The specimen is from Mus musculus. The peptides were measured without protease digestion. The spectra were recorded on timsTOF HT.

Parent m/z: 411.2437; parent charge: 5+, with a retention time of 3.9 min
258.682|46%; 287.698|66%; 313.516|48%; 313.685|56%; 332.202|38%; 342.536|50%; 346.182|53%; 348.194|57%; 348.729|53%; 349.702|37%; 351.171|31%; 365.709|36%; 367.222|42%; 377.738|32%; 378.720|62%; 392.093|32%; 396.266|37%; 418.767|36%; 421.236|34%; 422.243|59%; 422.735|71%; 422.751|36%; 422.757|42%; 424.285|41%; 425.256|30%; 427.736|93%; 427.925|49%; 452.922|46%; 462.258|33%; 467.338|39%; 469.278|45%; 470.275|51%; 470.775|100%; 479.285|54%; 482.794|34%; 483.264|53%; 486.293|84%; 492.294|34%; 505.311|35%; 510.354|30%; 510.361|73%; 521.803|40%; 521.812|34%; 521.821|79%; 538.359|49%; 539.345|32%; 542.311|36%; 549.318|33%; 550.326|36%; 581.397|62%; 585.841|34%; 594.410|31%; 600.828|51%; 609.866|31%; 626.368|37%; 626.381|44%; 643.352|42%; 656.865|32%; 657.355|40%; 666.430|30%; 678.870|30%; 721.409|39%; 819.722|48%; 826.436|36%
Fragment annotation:
313.685  y5-NH3++
348.729  b6++
422.243  y7++
452.922  y13+++
470.275  b9++
486.293  y8++
510.354  b4
521.812  y9++
585.841  y11++
626.368  y5-NH3
643.352  y12++
678.870  y13++
First choice: PKRKVSADGAAKAEPKRRS (highly likely)
Precursor mass error: +5.3 ppm; Matched intensity: 19%; Bonds covered: 8 of 18; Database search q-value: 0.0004; Source protein: Non-histone chromosomal protein HMG-14 (Hmgn1, P18608); Location: 2-20; Taxon: Mus musculus